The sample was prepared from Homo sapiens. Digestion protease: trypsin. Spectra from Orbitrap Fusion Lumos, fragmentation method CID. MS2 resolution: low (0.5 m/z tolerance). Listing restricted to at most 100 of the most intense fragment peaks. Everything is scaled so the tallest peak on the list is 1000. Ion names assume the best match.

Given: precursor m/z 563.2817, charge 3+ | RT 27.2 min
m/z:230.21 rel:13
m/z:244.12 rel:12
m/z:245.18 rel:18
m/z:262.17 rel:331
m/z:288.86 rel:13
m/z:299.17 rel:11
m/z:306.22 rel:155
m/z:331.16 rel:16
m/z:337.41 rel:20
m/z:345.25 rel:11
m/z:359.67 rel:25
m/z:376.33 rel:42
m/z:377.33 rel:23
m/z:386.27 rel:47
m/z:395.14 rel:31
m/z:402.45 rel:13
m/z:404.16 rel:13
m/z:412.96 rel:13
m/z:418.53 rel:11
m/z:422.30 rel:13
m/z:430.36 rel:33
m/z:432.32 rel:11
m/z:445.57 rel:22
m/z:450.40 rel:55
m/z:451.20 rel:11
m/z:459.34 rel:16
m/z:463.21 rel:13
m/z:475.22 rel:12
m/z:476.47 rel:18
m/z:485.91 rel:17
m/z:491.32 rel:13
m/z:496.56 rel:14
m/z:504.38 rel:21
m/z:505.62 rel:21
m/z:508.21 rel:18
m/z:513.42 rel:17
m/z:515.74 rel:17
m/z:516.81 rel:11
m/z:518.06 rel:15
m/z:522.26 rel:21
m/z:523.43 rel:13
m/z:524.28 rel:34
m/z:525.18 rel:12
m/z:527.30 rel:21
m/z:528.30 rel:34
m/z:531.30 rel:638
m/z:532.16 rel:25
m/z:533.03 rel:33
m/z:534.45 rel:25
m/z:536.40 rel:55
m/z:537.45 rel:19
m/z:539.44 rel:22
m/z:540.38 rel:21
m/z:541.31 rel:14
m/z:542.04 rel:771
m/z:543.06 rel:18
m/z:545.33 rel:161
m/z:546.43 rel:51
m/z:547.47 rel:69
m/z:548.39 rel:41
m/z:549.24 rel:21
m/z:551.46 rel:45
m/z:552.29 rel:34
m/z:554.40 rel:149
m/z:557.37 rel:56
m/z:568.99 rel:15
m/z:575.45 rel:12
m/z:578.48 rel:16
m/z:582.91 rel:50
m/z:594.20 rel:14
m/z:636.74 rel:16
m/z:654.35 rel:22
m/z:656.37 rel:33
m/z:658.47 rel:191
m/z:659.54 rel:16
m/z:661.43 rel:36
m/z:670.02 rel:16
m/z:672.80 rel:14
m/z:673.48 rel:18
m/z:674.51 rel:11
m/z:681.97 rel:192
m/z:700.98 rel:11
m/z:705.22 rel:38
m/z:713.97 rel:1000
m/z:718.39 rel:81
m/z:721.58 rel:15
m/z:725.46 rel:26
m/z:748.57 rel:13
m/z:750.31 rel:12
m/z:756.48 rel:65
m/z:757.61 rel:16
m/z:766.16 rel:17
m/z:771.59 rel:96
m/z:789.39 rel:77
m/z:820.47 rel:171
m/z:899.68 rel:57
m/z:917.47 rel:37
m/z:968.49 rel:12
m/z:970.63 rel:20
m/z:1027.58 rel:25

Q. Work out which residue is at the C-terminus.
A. The residue is arginine (R).

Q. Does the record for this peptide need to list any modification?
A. Yes, the peptide has a TMT 6/10/11-plex tag on the N-terminus and oxidation on M10.

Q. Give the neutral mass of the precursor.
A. Subtract 1.00728 from the m/z and multiply the result by 3: 1686.823 Da.

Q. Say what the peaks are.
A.
713.97 b11 2+
262.17 y2
658.47 b4
545.33 b3
771.59 b5
718.39 y6
789.39 y7
899.68 b6
546.43 b3 13C
582.91 b9 2+
917.47 y8
661.43 y5
524.28 y4
656.37 b10 2+
359.67 y6 2+
1027.58 b8
970.63 b7
659.54 b4 13C
525.18 y4 13C

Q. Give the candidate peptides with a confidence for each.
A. [+229.1629]-DAELIQAGHM[+15.9949]DSR (99%)

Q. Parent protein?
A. Bromodomain-containing protein 8 (BRD8, Q9H0E9), residues 125 to 137.

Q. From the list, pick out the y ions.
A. y2, y4, y5, y6, y7 and y8.